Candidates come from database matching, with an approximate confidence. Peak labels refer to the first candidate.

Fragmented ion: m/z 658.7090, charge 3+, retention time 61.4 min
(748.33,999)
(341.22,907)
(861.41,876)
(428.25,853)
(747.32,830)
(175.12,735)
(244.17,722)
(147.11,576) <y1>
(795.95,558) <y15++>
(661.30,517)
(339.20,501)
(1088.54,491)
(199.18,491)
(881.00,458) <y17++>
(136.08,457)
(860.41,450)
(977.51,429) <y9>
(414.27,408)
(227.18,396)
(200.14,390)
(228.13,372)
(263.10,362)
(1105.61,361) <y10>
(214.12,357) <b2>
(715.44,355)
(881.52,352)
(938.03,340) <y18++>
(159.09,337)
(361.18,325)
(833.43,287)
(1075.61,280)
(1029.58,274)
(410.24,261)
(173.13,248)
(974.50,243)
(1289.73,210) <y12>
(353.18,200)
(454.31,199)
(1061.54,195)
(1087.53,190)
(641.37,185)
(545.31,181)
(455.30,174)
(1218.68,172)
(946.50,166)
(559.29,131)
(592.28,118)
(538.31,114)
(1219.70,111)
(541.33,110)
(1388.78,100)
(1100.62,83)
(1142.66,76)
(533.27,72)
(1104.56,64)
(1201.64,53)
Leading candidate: VNGLTTVALKDTSTEALLK (secure, 99%)
Modified residues: none
Chemical formula: C86H152N22O30
Monoisotopic mass: 1973.1045 Da
Precursor error: +0.4 ppm
Bonds covered: 7 of 18
Residues whose order the peaks leave open: G3-L4, T5-V7, A8-L9, D11-L18
Looks chimeric with: ILNLLSPSDGER/2 at m/z 657.36, with y1 175.12, b2 227.18, b3 341.22, y3 361.18, y7 747.32, y8 860.41, y10 1087.53

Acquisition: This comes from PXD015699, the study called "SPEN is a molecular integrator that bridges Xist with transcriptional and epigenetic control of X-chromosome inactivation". The sample material stems from Mus musculus. The sample: material: nuclear extract; extract: GFP-trap immunoprecipitate. Proteolytic enzyme: trypsin. Instrument: Q Exactive HF-X, HCD.